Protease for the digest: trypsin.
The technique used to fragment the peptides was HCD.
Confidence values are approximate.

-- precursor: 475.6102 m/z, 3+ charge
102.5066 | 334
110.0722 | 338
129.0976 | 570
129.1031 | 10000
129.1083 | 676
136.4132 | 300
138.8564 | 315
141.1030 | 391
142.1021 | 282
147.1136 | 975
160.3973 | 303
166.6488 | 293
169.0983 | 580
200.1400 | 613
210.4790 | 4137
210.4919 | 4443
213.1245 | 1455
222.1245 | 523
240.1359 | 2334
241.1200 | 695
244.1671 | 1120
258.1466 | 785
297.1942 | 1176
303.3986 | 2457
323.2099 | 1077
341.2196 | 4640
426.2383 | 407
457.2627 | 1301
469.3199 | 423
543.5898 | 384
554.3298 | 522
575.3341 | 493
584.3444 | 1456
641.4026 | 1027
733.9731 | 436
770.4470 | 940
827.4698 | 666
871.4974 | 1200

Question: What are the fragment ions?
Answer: 129.1031 is y1-18, 147.1136 is y1, 169.0983 is b3-18^2, 240.1359 is b2-18, 241.1200 is b2-17, 244.1671 is y2, 258.1466 is b2, 297.1942 is internal-PAK, 323.2099 is y3-18, 341.2196 is y3, 426.2383 is b4, 469.3199 is y4, 554.3298 is b5, 575.3341 is y11-18^2, 584.3444 is y11^2, 641.4026 is y6, 770.4470 is y7, 871.4974 is y8

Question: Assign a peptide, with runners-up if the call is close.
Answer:
1. KEPAKTETAKPPK - 0.99

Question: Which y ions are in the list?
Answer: y1, y2, y3, y4, y6, y7, y8 and y11.

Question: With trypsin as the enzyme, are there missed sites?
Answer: Missed after K1 and K5; count 2.

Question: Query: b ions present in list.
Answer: b2, b4 and b5.